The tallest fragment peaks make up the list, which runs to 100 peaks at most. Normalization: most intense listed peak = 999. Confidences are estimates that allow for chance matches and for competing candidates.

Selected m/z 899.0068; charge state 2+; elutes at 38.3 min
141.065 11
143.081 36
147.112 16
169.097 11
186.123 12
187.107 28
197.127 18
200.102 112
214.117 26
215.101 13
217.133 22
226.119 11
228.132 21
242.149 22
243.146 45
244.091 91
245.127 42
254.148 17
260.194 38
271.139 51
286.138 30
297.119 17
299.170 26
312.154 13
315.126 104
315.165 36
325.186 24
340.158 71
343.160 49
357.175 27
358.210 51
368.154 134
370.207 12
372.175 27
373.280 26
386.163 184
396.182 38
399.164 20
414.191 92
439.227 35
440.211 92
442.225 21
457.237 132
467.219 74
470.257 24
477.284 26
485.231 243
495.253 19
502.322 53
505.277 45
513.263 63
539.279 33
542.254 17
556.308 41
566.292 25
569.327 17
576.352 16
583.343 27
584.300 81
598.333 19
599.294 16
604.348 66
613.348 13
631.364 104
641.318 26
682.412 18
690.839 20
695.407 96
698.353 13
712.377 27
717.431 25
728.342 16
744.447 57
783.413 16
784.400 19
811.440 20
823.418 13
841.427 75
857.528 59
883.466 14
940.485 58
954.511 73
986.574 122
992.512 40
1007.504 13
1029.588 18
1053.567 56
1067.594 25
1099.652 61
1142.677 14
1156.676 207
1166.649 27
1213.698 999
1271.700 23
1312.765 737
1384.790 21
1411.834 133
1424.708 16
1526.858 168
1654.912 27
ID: AAGADVVGGLELIEEILK 99%
Modifications: none
Chemical formula: C80H137N19O27
Calculated monoisotopic mass: 1795.9931 Da
Mass error: +3.3 ppm
Matched intensity: 70%
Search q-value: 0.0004
Interpreted peaks:
b2 143.081
y1 147.112
DV-CO internal 187.107
b3 200.102
VGG internal 214.117
DV internal 215.101
GGL internal 228.132
GAD internal 244.091
y2 260.194
b4 271.139
ADV internal 286.138
AGAD internal 315.126
GADV internal 343.160
GGLE internal 357.175
b5-H2O 368.154
IEE internal 372.175
y3 373.280
b5 386.163
a6 457.237
b6-H2O 467.219
b6 485.231
y4 502.322
a7 556.308
b7-H2O 566.292
b7 584.300
y5-H2O 613.348
y5 631.364
b8 641.318
y6 744.447
y7 857.528
y8 986.574
y9 1099.652
y10 1156.676
b13 1166.649
y11 1213.698
y12 1312.765
y13 1411.834
b15 1424.708
y14 1526.858
y16 1654.912

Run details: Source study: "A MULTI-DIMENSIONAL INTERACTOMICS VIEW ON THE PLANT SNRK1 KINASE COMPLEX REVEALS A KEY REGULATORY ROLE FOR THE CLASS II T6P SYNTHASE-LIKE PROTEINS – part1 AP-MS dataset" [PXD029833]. In terms of species, the sample is from Arabidopsis thaliana. Proteolysis was carried out with trypsin.